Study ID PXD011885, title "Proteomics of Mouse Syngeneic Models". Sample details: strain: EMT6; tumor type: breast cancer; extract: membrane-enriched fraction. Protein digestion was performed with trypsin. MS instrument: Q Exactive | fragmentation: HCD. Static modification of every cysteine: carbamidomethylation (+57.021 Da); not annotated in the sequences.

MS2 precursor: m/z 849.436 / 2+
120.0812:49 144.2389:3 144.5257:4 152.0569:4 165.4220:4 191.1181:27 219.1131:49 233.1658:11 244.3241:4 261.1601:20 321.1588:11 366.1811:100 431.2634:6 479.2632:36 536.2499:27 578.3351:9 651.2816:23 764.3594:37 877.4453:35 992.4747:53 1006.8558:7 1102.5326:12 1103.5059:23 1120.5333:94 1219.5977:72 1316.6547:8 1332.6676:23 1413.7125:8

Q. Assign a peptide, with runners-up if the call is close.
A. AFFLVQDIIDETMR
Certainty: very high, 99%
Lower-ranked matches: n/a

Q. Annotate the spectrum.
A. {"b3": 366.1811, "y9": 1120.5333, "y10": 1219.5977, "y8": 992.4747, "immonium F": 120.0812, "b2": 219.1131, "y6": 764.3594, "b4": 479.2632, "y7": 877.4453, "a2": 191.1181, "y4": 536.2499, "y5": 651.2816, "y11": 1332.6676, "y9-NH3": 1103.5059, "int FL": 261.1601, "y9-H2O": 1102.5326, "int FL-CO": 233.1658, "b5": 578.3351}

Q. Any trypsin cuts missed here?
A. No.

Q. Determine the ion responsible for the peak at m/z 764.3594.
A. Ion y6 is the peak at m/z 764.3594: the last 6 residues (IDETMR), charge 1+.

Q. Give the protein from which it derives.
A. Macrophage colony-stimulating factor 1 (Csf1, P07141), residues 85 to 98.

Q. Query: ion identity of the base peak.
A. m/z 366.1811 corresponds to b3, i.e. the first 3 residues (AFF), charge 1+.